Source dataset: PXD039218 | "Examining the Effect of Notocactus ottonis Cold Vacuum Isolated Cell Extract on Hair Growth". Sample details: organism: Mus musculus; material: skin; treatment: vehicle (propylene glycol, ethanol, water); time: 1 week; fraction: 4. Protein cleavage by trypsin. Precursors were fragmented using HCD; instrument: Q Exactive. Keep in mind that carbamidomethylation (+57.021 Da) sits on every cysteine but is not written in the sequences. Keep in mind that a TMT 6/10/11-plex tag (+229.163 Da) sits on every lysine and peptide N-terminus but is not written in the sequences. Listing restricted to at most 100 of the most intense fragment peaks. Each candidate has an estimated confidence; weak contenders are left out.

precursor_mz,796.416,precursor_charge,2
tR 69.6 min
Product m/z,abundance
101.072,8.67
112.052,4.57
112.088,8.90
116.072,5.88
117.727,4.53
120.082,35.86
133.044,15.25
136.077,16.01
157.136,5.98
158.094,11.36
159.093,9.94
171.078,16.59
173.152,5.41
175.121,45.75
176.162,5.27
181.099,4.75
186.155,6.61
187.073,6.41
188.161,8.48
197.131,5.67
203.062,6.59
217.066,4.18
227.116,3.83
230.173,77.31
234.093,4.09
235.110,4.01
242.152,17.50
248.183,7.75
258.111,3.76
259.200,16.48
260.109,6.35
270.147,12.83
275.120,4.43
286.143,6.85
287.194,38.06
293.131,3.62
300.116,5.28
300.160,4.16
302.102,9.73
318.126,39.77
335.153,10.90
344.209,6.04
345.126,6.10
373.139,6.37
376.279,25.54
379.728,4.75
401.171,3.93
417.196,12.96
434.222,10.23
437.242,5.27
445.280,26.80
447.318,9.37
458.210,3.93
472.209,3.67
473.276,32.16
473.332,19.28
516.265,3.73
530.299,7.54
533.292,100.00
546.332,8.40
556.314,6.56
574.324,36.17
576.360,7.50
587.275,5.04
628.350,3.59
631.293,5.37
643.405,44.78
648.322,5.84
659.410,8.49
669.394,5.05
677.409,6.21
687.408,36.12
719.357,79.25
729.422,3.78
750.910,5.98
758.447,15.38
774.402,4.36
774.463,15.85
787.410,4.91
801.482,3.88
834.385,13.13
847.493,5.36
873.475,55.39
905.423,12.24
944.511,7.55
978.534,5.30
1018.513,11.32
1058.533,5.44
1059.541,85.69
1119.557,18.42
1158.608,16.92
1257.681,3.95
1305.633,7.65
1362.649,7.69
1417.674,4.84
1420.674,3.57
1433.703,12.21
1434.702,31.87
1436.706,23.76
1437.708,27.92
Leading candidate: GWTLADADVVCR (near certain)
Modifications: only the fixed ones
Elemental formula: C66[13C]4H111N18[15N]O21S
Theoretical neutral mass: 1590.8027 Da
Bond coverage: 11 of 11
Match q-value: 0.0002
Source protein: Scavenger receptor cysteine-rich type 1 protein M130 (Cd163, Q2VLH6)
Location: 400-411
Precursor neutral mass: 1590.817 Da
Residues whose order the peaks leave open: none
Ion assignments: 533.292 (y(4)); 1059.541 (b(8)); 719.357 (y(6)); 230.173 (whole tag); 873.475 (b(6)); 175.121 (y(1)); 318.126 (y(2)-NH3); 287.194 (b(1)); 574.324 (b(3)); 687.408 (b(4)); 473.276 (b(2)); 445.280 (a(2)); 1119.557 (y(10)); 1158.608 (b(9)); 259.200 (a(1)); 758.447 (b(5)); 133.044 (imm. C(cam)); 834.385 (y(7)); 417.196 (y(3)-NH3); 905.423 (y(8)); 158.094 (y(1)-NH3); 1018.513 (y(9)); 335.153 (y(2)); 434.222 (y(3)); 159.093 (imm. W); 302.102 (internal DAD); 112.088 (imm. R-NH3); 659.410 (a(4)); 546.332 (a(3)); 1305.633 (y(11)); 944.511 (b(7)); 286.143 (internal ADV); 556.314 (b(3)-H2O); 187.073 (internal AD); 373.139 (internal ADAD); 260.109 (internal VC); 648.322 (y(5)); 631.293 (y(5)-NH3); 669.394 (b(4)-H2O); 787.410 (p-H2O++); 300.160 (internal LAD); 1257.681 (b(10)); 401.171 (internal DADV); 258.111 (internal ADA); 516.265 (y(4)-NH3)